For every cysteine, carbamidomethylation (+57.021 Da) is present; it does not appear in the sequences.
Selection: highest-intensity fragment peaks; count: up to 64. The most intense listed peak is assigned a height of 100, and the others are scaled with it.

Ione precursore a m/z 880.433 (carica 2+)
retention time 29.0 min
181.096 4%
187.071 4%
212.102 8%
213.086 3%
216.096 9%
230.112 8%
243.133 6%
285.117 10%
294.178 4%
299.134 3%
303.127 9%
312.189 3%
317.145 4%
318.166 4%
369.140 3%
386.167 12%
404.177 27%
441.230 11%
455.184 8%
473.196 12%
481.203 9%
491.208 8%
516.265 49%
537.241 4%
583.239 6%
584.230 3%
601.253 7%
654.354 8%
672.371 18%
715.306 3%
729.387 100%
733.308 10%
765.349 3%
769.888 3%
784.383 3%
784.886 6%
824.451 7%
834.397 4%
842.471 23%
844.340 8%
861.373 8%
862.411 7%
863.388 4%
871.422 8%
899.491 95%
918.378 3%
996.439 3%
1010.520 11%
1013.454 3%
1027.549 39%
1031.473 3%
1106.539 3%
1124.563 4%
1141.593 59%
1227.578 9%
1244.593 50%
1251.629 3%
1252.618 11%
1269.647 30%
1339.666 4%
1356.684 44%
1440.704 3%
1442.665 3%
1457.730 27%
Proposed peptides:
#1 SSQTSQNQGLGRPTLEG 99%
PTMs: none | From protein: DNA-directed RNA polymerase II subunit GRINL1A (POLR2M, P0CAP2) | Species: Homo sapiens
Peak identities: y3 +LEG 318.17 | y5 +PT 516.27 | y6 +R 672.37 | y7 +G 729.39 | y8 +L 842.47 | y9 +G 899.49 | y10 +Q 1027.55 | y11 +N 1141.59 | y12 +Q 1269.65 | y13 +S 1356.68 | y14 +T 1457.73 | b3 +SSQ 303.13 | b4 +T 404.18 | b5 +S 491.21 | b7 +QN 733.31 | b8 +Q 861.37 | b10 +GL 1031.47 | b12 +GR 1244.59 | y2-H2O 187.07 | y6-H2O 654.35 | y10-NH3 1010.52 | y11-NH3 1124.56 | y12-NH3 1252.62 | y13-NH3 1339.67 | y14-NH3 1440.70 | y15-NH3++ 784.89 | b3-H2O 285.12 | b4-H2O 386.17 | b5-H2O 473.20 | b6-H2O 601.25 | b8-NH3 844.34 | b10-H2O 1013.45 | b12-NH3 1227.58 | b16-NH3++ 834.40 | p-H2O++ 871.42 | internal QT-H2O 212.10 | internal SQ 216.10 | internal QT 230.11 | internal LE 243.13 | internal PTL-H2O 294.18 | internal SQT-H2O 299.13 | internal PTL 312.19 | internal SQT 317.15 | internal PTLE 441.23

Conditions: Material from Homo sapiens was analysed. Fragment ions were generated by HCD.